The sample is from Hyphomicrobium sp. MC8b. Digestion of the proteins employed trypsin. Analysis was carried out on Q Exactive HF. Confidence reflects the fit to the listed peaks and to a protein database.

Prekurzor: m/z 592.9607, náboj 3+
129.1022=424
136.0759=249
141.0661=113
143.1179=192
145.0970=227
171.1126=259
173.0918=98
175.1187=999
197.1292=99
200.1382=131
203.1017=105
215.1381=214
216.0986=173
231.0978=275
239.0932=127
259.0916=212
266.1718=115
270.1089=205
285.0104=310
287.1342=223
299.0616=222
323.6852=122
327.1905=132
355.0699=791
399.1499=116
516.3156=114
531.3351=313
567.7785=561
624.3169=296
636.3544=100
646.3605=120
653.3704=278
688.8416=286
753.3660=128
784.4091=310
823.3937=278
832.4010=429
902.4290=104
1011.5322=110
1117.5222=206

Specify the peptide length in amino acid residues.
Number of residues: 16.

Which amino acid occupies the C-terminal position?
Arginine, i.e. R.

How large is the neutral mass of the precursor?
In daltons, 1775.860, from (m/z − 1.00728) × 3.

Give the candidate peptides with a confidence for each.
LGTEEISQASDDLSRR
Match probability: 99%

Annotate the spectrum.
175.1187 = y1; 531.3351 = y4; 266.1718 = y4^2; 646.3605 = y5; 323.6852 = y5^2; 567.7785 = y10^2; 624.3169 = y11^2; 688.8416 = y12^2; 753.3660 = y13^2; 832.4010 = y15^2; 171.1126 = b2; 902.4290 = y8-NH3; 1117.5222 = y10-NH3; 823.3937 = y15-H2O^2; 143.1179 = a2; 203.1017 = TE-CO internal; 216.0986 = SQ internal; 231.0978 = TE internal; 259.0916 = EE internal; 287.1342 = SQA internal

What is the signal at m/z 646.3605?
m/z 646.3605, ion y5, the last 5 residues (DLSRR), charge 1+.

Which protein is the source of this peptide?
Methyl-accepting chemotaxis protein (SAMN04488557_3038, A0A1I7NRD2, Hyphomicrobium facile), residues 487 to 502.